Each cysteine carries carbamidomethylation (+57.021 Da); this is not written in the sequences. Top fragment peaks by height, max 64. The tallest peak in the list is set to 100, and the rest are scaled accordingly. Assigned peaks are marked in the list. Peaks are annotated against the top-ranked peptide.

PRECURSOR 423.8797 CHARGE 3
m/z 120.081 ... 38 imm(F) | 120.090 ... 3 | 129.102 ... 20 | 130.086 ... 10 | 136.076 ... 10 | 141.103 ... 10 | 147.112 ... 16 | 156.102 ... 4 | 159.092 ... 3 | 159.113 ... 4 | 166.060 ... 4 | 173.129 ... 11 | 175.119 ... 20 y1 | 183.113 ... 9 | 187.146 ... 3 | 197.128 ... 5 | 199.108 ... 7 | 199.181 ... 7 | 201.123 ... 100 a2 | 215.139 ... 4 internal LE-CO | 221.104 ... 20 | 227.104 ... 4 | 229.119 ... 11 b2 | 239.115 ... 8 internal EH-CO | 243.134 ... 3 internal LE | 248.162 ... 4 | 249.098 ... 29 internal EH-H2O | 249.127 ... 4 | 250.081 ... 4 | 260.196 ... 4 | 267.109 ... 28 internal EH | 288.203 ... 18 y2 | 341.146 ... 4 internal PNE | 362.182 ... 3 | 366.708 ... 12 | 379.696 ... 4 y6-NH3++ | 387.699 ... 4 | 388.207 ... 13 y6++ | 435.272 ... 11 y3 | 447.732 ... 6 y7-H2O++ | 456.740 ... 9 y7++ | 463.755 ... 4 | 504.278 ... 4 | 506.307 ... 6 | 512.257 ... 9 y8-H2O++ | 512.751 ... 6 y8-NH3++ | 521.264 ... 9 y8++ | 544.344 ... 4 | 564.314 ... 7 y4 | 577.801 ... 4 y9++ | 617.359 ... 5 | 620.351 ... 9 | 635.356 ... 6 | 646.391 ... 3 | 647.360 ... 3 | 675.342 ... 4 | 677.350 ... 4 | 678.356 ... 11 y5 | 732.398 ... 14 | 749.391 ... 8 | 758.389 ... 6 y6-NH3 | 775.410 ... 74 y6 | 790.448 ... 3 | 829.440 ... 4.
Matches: {"DLEHPNEFIR": "almost certain, 99%"}
Mods: none
Bonds covered: 9 of 9
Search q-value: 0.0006
Neutral mass: 1268.617 Da
Stretches of unproven order: none

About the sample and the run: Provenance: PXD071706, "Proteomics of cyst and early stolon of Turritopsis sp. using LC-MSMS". Experimental condition: organism: Turritopsis sp; material: early stolon; treatment: mechanical injury. For digestion, trypsin was used. Instrument: LTQ Orbitrap, HCD.